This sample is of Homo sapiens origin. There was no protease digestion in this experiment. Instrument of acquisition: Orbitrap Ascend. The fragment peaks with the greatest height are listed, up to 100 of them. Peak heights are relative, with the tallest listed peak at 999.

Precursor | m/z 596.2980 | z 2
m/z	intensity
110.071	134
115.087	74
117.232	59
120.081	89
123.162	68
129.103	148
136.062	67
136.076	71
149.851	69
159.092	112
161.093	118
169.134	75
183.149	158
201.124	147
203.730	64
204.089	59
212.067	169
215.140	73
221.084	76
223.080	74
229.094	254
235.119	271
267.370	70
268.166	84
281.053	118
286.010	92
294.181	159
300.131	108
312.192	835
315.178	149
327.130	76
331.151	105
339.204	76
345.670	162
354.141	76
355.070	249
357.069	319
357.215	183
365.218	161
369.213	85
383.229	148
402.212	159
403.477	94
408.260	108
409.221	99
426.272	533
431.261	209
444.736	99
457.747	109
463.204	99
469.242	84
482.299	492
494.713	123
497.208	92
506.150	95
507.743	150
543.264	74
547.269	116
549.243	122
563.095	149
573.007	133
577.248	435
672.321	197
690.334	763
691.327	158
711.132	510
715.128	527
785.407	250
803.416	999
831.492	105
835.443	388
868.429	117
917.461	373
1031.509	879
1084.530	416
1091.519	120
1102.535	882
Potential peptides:
#1 HPNNNLINNAA: 0.99
Modified residues: none
Theoretical neutral mass: 1190.5792 Da
Precursor mass error: +1.9 ppm
Bond coverage: 8 of 10
From protein: Cell surface hyaluronidase CEMIP2 (CEMIP2, Q9UHN6)
Protein positions: 669-679
Protein's organism: Homo sapiens
Peaks accounted for:
161.093 y2 +AA
235.119 b2 +HP
463.204 b4 +NN
577.248 b5 +N
690.334 b6 +L
345.670 b6(2+)
803.416 b7 +I
402.212 b7(2+)
917.461 b8 +N
1031.509 b9 +N
1102.535 b10 +A
331.151 b3-H2O
672.321 b6-H2O
785.407 b7-H2O
507.743 b9-NH3(2+)
1084.530 b10-H2O
543.264 b10-NH3(2+)
229.094 internal NN
300.131 internal NNA
110.071 imm. H